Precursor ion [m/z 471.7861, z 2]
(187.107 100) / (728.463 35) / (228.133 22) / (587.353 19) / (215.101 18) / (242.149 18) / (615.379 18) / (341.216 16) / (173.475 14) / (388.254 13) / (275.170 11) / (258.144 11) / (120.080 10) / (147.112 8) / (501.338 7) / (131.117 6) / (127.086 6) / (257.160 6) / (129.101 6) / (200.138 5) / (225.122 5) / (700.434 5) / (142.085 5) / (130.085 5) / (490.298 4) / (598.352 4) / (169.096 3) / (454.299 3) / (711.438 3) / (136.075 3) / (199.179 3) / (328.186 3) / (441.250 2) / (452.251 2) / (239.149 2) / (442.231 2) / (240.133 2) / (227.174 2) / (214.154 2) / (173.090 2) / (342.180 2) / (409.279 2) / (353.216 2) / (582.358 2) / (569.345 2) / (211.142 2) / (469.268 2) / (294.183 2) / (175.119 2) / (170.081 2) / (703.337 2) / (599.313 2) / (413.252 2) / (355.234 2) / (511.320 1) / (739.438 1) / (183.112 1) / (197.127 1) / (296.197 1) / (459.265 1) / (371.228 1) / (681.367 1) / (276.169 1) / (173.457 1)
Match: DVLNILQK
Confidence: high
Mass error: +3.2 ppm | Measured neutral mass: 941.558 Da
Labelled peaks: 147.112 y(1), 275.170 y(2), 388.254 y(3), 501.338 y(4), 615.379 y(5), 728.463 y(6), 215.101 b(2), 328.186 b(3), 442.231 b(4), 129.101 y(1)-H2O, 130.085 y(1)-NH3, 257.160 y(2)-H2O, 258.144 y(2)-NH3, 371.228 y(3)-NH3, 598.352 y(5)-NH3, 711.438 y(6)-NH3, 187.107 a(2), 199.179 int. IL-CO, 200.138 int. LN-CO, 214.154 int. LQ-CO, 227.174 int. IL, 228.133 int. LN, 242.149 int. LQ, 341.216 int. LNI, 355.234 int. ILQ, 454.299 int. LNIL

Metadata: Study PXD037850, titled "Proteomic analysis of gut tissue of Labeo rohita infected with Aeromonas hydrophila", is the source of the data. Sample from Labeo rohita. Experimental condition: material: intestine tissue; treatment: vehicle (PBS injection); time: 48 hours post infection. Peptides were produced with trypsin as the protease. The instrument in this experiment was Orbitrap Fusion; ions were fragmented by HCD.